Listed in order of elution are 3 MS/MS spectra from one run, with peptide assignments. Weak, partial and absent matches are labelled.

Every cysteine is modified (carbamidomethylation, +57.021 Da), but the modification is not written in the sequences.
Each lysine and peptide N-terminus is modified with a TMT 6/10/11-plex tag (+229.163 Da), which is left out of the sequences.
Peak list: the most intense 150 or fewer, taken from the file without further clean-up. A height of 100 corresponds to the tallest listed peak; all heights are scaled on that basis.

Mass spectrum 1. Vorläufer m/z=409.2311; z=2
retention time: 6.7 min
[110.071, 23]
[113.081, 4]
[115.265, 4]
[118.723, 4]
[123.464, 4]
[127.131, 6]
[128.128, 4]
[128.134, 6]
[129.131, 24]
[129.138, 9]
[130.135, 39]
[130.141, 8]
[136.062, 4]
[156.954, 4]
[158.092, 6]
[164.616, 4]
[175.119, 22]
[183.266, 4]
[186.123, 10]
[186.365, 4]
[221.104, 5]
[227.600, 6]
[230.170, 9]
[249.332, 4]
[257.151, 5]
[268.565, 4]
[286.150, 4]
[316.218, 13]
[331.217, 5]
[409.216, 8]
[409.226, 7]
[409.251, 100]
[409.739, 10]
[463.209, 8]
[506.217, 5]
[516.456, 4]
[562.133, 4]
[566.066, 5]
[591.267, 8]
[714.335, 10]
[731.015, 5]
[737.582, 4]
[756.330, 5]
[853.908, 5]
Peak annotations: none
Sequence: no confident match

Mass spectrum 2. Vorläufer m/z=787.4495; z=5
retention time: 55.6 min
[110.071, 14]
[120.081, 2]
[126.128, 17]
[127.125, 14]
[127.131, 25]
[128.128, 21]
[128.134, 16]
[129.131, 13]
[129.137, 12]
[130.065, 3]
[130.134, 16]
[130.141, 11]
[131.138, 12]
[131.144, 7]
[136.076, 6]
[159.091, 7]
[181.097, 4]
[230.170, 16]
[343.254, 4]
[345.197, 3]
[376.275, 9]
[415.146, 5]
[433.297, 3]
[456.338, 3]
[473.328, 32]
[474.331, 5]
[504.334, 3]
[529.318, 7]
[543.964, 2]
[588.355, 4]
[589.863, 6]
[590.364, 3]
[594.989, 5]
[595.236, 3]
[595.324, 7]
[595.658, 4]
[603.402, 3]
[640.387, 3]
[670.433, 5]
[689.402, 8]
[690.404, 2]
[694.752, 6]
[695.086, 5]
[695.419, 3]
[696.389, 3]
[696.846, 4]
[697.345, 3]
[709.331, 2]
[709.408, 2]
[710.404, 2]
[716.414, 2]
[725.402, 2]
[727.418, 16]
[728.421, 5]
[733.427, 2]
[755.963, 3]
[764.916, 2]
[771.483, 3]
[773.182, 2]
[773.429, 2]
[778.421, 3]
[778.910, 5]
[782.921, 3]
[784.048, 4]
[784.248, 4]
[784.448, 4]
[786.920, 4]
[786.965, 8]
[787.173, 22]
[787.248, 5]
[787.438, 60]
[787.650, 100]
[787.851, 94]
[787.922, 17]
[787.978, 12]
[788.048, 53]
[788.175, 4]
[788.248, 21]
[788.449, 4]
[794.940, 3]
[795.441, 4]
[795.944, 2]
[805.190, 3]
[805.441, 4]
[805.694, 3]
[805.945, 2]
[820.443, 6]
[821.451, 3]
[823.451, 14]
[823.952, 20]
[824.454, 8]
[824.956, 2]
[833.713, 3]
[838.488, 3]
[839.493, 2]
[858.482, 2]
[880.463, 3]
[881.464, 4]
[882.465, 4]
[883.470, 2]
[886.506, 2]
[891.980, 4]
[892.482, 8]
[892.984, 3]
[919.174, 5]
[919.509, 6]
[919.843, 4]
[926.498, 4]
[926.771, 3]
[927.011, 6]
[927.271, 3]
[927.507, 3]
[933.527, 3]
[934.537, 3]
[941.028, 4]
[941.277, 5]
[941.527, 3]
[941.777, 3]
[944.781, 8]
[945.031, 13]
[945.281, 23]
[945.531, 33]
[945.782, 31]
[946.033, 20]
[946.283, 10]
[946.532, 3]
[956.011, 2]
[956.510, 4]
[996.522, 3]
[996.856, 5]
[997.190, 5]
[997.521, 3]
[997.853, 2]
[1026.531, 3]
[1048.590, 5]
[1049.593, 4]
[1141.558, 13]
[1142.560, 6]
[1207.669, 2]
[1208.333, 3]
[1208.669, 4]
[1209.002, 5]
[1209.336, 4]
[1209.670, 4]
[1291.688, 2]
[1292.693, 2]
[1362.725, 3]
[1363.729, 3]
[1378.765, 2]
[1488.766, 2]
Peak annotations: y_1 +K = 376.275, y_2 +Q = 504.334, y_3 +V = 603.402, y_11+++ = 694.752, y_17+++ = 919.174, b_6++ = 589.863, b_12++ = 926.498, precursor-NH3^5 = 784.048, Imm-F = 120.081, Imm-Y = 136.076, cleaved tag = 230.170, reporter ion = 126.128, reporter ion = 127.125, reporter ion = 127.131, reporter ion = 128.128, reporter ion = 128.134, reporter ion = 129.131, reporter ion = 129.137, reporter ion = 130.134, reporter ion = 130.141, reporter ion = 131.138, reporter ion = 131.144, b_6++ iso1 = 590.364, y_11+++ iso1 = 695.086, y_11+++ iso2 = 695.419, precursor-NH3^5 iso1 = 784.248, precursor-NH3^5 iso2 = 784.448, y_17+++ iso1 = 919.509, y_17+++ iso2 = 919.843
Sequence: YLESVKPFANEDEYKKTEEIVQK
Assignment confidence: 0.60

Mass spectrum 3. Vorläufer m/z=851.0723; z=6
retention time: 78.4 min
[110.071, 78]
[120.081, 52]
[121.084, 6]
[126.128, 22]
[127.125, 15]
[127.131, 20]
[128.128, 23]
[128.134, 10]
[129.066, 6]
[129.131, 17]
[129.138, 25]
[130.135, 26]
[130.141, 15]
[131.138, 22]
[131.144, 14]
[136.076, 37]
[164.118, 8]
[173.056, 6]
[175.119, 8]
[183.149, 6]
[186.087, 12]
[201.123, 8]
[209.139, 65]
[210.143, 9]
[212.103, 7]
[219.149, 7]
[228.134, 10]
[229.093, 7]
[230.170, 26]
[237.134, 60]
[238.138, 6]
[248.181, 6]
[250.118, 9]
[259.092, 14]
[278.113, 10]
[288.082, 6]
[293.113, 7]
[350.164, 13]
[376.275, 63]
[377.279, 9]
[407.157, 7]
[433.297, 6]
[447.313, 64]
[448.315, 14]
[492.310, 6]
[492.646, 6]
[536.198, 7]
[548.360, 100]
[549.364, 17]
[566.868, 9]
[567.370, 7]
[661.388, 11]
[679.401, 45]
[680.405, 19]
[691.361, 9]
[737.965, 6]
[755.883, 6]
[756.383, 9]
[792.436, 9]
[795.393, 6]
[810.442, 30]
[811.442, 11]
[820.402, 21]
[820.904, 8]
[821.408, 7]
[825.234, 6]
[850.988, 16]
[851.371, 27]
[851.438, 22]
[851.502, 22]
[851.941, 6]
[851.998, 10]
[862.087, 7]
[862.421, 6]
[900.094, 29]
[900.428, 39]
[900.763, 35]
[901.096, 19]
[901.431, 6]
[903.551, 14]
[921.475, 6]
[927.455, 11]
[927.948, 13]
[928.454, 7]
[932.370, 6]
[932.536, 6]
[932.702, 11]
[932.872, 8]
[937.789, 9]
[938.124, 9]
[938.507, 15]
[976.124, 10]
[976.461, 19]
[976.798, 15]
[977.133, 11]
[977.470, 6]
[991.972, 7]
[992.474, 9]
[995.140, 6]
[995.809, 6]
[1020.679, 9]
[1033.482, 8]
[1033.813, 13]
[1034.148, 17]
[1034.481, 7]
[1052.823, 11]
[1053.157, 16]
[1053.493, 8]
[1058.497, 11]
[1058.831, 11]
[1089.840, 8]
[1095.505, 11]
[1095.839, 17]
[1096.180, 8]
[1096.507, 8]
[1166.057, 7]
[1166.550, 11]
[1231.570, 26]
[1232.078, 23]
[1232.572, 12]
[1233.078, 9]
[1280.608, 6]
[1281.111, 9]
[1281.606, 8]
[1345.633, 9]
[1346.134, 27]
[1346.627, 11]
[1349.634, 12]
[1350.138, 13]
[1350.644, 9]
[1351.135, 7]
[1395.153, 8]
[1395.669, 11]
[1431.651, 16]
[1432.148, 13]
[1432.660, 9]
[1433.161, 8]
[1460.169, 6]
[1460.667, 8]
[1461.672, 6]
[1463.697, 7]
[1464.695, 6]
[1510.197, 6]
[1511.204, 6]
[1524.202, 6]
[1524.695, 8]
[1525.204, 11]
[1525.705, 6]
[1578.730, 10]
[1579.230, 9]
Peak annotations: none
Sequence: unknown

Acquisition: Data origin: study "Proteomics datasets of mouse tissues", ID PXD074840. Organism: Mus musculus. Experimental condition: strain: C57BL/6N; sex: male and female mixed in TMT set. The protease here was trypsin. Instrument used: Orbitrap Exploris 240. Fragmentation used: HCD.